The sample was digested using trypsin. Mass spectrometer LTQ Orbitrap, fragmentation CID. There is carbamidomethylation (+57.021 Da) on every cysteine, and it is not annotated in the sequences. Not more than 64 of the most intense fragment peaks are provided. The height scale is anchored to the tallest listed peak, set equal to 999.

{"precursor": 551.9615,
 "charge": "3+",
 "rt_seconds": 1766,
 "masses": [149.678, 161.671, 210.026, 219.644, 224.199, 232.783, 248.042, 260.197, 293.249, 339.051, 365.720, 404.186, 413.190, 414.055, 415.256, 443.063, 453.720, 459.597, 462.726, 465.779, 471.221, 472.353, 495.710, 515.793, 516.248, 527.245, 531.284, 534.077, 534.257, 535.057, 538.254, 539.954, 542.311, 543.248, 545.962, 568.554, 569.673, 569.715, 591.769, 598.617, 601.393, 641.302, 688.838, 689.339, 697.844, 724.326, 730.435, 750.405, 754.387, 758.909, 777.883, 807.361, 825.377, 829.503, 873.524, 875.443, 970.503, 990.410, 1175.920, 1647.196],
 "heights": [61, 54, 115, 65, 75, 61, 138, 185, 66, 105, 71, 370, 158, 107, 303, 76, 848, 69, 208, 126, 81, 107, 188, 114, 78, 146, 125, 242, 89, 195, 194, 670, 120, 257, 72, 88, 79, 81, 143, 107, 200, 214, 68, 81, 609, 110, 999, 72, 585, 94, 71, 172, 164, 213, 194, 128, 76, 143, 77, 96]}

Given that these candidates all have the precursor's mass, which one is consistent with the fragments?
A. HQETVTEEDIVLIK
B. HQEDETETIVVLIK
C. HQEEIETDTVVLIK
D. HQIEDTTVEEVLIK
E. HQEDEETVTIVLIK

The answer is D. b and y ion matches: 11 for A, 7 for B, 7 for C, 18 for D and 7 for E.

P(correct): 0.99
Labelled peaks:
260.197,y2
472.353,y4
601.393,y5
730.435,y6
365.720,y6²⁺
829.503,y7
415.256,y7²⁺
465.779,y8²⁺
758.909,y13²⁺
724.326,b6
825.377,b7
413.190,b7²⁺
462.726,b8²⁺
527.245,b9²⁺
591.769,b10²⁺
641.302,b11²⁺
697.844,b12²⁺
754.387,b13²⁺
807.361,b7-H2O
404.186,b7-H2O²⁺
453.720,b8-H2O²⁺
688.838,b12-H2O²⁺
545.962,prec-H2O³⁺
689.339,b12-H2O²⁺+i